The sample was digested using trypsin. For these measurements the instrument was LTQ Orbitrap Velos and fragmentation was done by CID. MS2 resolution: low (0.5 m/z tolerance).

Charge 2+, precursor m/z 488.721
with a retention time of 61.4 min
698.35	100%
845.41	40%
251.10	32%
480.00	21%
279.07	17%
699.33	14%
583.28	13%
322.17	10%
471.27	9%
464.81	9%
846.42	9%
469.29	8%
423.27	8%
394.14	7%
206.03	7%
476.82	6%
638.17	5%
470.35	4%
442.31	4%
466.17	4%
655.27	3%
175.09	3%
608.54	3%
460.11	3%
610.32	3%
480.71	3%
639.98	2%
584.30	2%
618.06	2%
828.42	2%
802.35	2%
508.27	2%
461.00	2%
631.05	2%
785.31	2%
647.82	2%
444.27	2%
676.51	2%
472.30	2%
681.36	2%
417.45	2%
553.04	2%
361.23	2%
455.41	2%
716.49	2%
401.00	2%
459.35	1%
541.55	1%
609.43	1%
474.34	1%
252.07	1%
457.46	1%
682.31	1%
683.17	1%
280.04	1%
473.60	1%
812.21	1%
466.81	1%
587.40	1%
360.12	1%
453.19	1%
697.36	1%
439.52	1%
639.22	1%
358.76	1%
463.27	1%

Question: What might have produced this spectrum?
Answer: MFDNFFR
Estimated probability: 0.99

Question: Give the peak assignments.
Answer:
y5 698.35
y6 845.41
a2 251.10
parent-H2O^2 480.00
b2 279.07
y5 iso1 699.33
y4 583.28
y2 322.17
y6 iso1 846.42
y3 469.29
y6^2 423.27
b3 394.14
b5-NH3 638.17
b5 655.27
y1 175.09
y4 iso1 584.30
y6-NH3 828.42
b6 802.35
b4 508.27
b6-NH3 785.31
b5-NH3 iso1 639.22

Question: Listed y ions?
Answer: y1, y2, y3, y4, y5 and y6.

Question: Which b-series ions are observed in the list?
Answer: b2, b3, b4, b5 and b6.